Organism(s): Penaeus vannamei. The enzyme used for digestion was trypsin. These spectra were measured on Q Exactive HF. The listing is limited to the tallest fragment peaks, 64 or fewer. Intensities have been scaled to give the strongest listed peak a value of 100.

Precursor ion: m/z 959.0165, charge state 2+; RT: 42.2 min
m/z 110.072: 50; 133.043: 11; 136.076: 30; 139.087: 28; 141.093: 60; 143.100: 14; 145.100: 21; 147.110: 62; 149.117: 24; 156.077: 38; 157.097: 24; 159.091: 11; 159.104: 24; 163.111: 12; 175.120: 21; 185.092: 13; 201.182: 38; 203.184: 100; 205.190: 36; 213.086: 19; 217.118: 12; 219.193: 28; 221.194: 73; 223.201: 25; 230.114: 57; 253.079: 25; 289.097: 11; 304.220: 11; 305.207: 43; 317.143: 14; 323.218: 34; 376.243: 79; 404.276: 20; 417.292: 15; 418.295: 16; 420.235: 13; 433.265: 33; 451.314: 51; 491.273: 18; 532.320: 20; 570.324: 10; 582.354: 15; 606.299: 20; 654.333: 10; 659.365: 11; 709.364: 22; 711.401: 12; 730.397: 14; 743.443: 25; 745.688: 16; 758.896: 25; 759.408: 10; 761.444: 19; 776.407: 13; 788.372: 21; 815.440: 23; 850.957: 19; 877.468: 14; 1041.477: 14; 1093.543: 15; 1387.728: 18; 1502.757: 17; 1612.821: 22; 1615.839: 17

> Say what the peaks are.
y1+ +K(itraq8) (451.31), y2+ +M (582.35), y3+ +E (711.40), y9+ (1387.73), b1+ +(itraq8)-A (376.24), b2+ +G (433.27), b4+ +PE (659.37), b5+ +A (730.40), b6+ +F (877.47), b8+ +SE (1093.54)

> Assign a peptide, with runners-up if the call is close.
(itraq8)-AGPEAFSEIEMK(itraq8)
Confidence: high

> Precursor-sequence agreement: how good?
The m/z calculates to 959.0160, so the error is +0.5 ppm.

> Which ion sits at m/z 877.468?
The ion at m/z 877.468 is b6+, corresponding to the first 6 residues (AGPEAF), charge 1+.